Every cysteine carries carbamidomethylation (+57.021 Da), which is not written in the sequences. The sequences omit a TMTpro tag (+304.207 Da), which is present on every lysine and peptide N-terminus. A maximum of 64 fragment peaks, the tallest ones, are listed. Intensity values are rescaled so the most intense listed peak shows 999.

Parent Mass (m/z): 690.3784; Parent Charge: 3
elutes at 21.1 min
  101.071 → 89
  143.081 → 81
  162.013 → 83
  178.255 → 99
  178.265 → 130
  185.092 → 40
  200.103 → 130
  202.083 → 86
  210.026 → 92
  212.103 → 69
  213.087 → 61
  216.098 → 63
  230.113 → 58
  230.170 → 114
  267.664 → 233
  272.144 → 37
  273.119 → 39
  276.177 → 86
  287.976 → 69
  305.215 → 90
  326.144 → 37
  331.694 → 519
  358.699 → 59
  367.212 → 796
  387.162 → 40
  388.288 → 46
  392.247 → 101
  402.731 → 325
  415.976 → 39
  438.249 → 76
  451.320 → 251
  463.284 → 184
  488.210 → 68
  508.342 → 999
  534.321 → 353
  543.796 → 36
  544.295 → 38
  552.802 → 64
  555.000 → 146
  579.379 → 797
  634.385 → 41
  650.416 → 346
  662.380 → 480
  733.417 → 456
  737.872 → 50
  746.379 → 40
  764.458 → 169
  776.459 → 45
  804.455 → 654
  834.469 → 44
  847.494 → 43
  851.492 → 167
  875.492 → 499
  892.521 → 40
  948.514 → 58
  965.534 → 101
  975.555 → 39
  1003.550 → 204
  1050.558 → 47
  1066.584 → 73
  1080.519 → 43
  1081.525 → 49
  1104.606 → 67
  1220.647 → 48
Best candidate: SAAQAAAQTNSNAAGK 99%
Modified residues: only the fixed ones; Intensity explained: 66%; Bonds covered: 15 of 15; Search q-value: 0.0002; Protein match: SERPINE1 mRNA-binding protein 1 (Serbp1, Q9CY58); Protein positions: 53-68; Stretches of unproven order: none
Ions assigned: {"101.071": "imm Q", "143.081": "int(AA)", "200.103": "int(AQ)", "202.083": "int(NS)", "212.103": "int(QT-H2O)", "216.098": "int(TN)", "230.113": "int(QT)", "273.119": "int(SNA)", "305.215": "cleaved tag", "387.162": "int(NSNA)", "392.247": "b1", "451.320": "y1", "463.284": "b2", "508.342": "y2", "534.321": "b3", "579.379": "y3", "634.385": "a4", "650.416": "y4", "662.380": "b4", "733.417": "b5", "764.458": "y5", "776.459": "a6", "804.455": "b6", "834.469": "y6-NH3", "847.494": "a7", "851.492": "y6", "875.492": "b7", "948.514": "y7-NH3", "965.534": "y7", "975.555": "a8", "1003.550": "b8", "1066.584": "y8", "1104.606": "b9"}

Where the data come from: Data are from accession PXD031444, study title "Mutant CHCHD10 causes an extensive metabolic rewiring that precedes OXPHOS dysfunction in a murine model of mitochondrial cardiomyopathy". Sample species: Mus musculus. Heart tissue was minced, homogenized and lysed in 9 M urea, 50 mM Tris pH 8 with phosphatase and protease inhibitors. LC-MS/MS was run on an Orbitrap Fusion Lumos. Sample conditions: material: heart. Enzyme used for proteolysis: trypsin. Setup: Orbitrap Fusion Lumos, HCD.